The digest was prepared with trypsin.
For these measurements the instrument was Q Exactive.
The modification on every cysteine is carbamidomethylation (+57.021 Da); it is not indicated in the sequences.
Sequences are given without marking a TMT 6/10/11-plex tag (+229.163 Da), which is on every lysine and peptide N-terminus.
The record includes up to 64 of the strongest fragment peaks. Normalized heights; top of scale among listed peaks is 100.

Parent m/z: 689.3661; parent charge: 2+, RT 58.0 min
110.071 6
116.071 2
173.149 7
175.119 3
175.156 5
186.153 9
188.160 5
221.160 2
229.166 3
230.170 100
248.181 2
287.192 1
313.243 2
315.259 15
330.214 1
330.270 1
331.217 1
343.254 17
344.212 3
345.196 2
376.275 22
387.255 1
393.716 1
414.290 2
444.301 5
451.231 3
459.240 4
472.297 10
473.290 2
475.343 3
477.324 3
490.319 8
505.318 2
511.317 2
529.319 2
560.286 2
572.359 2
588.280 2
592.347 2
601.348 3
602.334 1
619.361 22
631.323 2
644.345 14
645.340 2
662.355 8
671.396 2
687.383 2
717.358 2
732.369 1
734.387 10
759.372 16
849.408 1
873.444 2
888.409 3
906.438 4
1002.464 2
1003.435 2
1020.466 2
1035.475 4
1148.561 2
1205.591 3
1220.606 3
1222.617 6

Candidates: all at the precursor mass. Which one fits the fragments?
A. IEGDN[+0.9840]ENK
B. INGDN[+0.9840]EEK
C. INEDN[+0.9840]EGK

It is A, IEGDN[+0.9840]ENK.

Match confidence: firm
Peaks accounted for: 230.170 cleaved tag, 315.259 a1, 343.254 b1, 376.275 y1, 444.301 a2, 472.297 b2, 473.290 y2-NH3, 490.319 y2, 529.319 b3, 601.348 y3-H2O, 602.334 y3-NH3, 619.361 y3, 644.345 b4, 717.358 y4-NH3, 734.387 y4, 759.372 b5, 849.408 y5, 888.409 b6, 906.438 y6, 1002.464 b7, 1035.475 y7